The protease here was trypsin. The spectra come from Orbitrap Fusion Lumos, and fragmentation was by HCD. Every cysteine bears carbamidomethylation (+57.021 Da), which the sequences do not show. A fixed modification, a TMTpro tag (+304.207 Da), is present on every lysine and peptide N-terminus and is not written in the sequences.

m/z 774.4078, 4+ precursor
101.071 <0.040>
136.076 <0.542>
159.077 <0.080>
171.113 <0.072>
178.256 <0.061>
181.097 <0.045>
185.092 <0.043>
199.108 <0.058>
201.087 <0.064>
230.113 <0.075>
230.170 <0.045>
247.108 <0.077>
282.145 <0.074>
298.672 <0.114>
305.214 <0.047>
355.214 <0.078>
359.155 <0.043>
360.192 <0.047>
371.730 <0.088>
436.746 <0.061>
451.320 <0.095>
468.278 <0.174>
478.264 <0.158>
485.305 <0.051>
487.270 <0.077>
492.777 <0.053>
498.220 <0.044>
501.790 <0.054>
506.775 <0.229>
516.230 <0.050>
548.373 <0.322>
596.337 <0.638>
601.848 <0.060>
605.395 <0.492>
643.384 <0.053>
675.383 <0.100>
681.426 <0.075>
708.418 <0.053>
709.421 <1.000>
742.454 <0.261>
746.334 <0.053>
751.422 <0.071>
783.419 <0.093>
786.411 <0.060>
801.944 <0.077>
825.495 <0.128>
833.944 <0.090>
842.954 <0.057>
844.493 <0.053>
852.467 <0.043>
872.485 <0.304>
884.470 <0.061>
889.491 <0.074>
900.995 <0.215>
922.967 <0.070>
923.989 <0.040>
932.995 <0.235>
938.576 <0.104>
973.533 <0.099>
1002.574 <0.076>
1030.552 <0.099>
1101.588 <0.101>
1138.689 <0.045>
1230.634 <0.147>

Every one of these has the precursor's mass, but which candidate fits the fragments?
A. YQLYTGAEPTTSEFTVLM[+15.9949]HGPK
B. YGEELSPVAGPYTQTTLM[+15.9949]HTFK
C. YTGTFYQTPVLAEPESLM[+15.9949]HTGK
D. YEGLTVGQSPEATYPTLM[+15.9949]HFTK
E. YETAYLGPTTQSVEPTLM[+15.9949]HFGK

A (YQLYTGAEPTTSEFTVLM[+15.9949]HGPK). Counting the matched b and y ions gives 22 for A, 3 for B, 2 for C, 2 for D and 3 for E.

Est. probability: 99%
Peak identities:
m/z 709.421: b3
m/z 596.337: b2
m/z 136.076: Imm-Y
m/z 605.395: y3
m/z 548.373: y2
m/z 872.485: b4
m/z 742.454: y4
m/z 932.995: y14++
m/z 900.995: y14-CH4SO++
m/z 468.278: b1
m/z 1230.634: b8
m/z 825.495: y5-CH4SO
m/z 938.576: y6-CH4SO
m/z 1101.588: b7
m/z 675.383: y9++
m/z 973.533: b5
m/z 1030.552: b6
m/z 451.320: y1
m/z 783.419: y11++
m/z 833.944: y12++
m/z 371.730: y4++
m/z 159.077: internal TG
m/z 801.944: y12-CH4SO++
m/z 1002.574: y6
m/z 230.113: internal TGA
m/z 681.426: a3
m/z 889.491: y5
m/z 171.113: internal PT-CO
m/z 751.422: y11-CH4SO++
m/z 201.087: internal AE
m/z 884.470: y13++
m/z 601.848: y8++
m/z 199.108: internal PT
m/z 501.790: y6++
m/z 844.493: a4
m/z 643.384: y9-CH4SO++
m/z 516.230: internal PTTSE
m/z 305.214: tag ion
m/z 181.097: internal PT-H2O
m/z 1138.689: y8-CH4SO
m/z 852.467: y13-CH4SO++
m/z 359.155: internal TGAE
m/z 101.071: Imm-Q
m/z 923.989: y14-H2O++